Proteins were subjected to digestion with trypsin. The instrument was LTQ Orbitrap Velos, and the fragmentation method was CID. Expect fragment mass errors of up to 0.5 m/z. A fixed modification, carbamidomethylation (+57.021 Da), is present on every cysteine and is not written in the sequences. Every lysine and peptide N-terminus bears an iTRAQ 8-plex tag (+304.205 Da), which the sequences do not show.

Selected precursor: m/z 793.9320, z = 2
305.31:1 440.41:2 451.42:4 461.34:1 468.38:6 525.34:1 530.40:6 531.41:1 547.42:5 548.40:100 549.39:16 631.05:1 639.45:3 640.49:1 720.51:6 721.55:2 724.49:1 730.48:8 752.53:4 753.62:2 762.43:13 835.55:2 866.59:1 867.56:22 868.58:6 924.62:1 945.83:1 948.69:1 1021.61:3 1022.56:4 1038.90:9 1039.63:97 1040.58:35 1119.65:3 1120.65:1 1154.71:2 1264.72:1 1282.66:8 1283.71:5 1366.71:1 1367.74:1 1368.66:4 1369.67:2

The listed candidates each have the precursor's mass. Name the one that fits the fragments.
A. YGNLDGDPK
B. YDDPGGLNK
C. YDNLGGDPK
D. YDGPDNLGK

A, peptide YGNLDGDPK. Matched b and y ions: 14 for A, 4 for B, 8 for C and 4 for D.

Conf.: almost certain
Assigned peaks: y1 (451.42) | y2 (548.40) | y4 (720.51) | b1 (468.38) | b2 (525.34) | b3 (639.45) | b4 (752.53) | b5 (867.56) | b7 (1039.63) | y2-H2O (530.40) | b7-H2O (1021.61) | b7-NH3 (1022.56) | a1 (440.41) | y2 iso1 (549.39) | b3 iso1 (640.49) | y4 iso1 (721.55) | b4 iso1 (753.62) | b5 iso1 (868.58) | b7 iso1 (1040.58)